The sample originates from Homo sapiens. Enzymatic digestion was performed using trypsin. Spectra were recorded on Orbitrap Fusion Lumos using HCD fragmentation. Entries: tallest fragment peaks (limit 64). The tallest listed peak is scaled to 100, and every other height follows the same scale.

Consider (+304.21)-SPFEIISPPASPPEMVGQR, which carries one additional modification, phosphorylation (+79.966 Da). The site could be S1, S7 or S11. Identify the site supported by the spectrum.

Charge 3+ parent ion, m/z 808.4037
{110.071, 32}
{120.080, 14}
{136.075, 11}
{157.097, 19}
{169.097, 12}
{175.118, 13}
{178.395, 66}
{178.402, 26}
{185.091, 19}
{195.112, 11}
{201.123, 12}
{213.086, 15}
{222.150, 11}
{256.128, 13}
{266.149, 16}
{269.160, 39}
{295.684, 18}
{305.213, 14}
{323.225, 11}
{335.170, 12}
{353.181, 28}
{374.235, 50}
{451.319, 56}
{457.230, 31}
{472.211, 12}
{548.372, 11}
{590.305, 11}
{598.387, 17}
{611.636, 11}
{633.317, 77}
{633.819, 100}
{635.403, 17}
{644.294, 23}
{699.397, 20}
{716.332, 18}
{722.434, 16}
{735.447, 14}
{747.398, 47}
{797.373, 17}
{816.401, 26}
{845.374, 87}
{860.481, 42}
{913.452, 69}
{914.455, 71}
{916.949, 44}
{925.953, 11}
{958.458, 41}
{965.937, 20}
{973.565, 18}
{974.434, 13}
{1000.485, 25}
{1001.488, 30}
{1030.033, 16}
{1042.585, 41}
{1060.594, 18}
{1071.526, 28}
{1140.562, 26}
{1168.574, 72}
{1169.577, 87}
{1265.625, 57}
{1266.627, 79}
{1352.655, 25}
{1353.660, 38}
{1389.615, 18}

The modified residue is S1: (+304.21)-S(+79.97)PFEIISPPASPPEMVGQR. Placement on S1 fits b3 at 716.332, b4 at 845.374 and b5 at 958.458; placement on S7 does not. For y12^2 at 633.317, b4 at 845.374 and y11 at 1168.574, S1 gives a match and placement on S11 gives none.

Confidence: 99%
Peak labels: y12^2 isotope 633.819, y11 isotope 1169.577, b4 845.374, y12 isotope 1266.627, y12^2 633.317, y11 1168.574, y8 isotope 914.455, y8 913.452, y12 1265.625, b4-H3PO4 747.398, b5-H3PO4 860.481, b5 958.458, y8^2 457.230, y9 isotope 1001.488, SPPA internal 353.181, y7 816.401, b7-H2O 1140.562, y9 1000.485, b6-H3PO4 973.565, b7-H3PO4 1060.594, b3 716.332, PPA internal 266.149, immonium F 120.080, cleaved tag 305.213, PAS internal 256.128, y1 175.118, b1 472.211, y5 590.305